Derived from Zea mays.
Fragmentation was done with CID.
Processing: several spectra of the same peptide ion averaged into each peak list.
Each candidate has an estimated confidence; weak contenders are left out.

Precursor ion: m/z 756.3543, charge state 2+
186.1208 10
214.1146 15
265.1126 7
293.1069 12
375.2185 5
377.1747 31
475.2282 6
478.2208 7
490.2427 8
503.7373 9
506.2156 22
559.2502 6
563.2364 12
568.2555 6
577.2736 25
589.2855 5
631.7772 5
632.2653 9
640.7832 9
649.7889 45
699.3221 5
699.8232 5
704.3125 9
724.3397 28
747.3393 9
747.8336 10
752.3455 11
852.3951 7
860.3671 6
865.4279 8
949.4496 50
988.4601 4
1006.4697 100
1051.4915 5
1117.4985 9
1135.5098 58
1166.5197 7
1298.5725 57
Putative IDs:
* NVYEGPQFSDLDK (99%)
Mods: none | Matched intensity: 89% | Bonds covered: 10 of 12 | Stretches of unproven order: L11-K13
Annotation:
186.1208 10 a2
214.1146 15 b2
265.1126 7 internal YE-28
293.1069 12 internal YE
375.2185 5 y3
377.1747 31 b3
475.2282 6 y8^2
478.2208 7 a4
490.2427 8 y4
503.7373 9 y9^2
506.2156 22 b4
559.2502 6 ?
563.2364 12 b5
568.2555 6 y10^2
577.2736 25 y5
589.2855 5 ?
631.7772 5 ?
632.2653 9 ?
640.7832 9 y11-18^2
649.7889 45 y11^2
699.3221 5 y12^2
699.8232 5 y12^2 isotope
704.3125 9 ?
724.3397 28 y6
747.3393 9 parent-18^2
747.8336 10 parent-17^2
752.3455 11 ?
852.3951 7 y7
860.3671 6 ?
865.4279 8 ?
949.4496 50 y8
988.4601 4 y9-18
1006.4697 100 y9
1051.4915 5 ?
1117.4985 9 y10-18
1135.5098 58 y10
1166.5197 7 ?
1298.5725 57 y11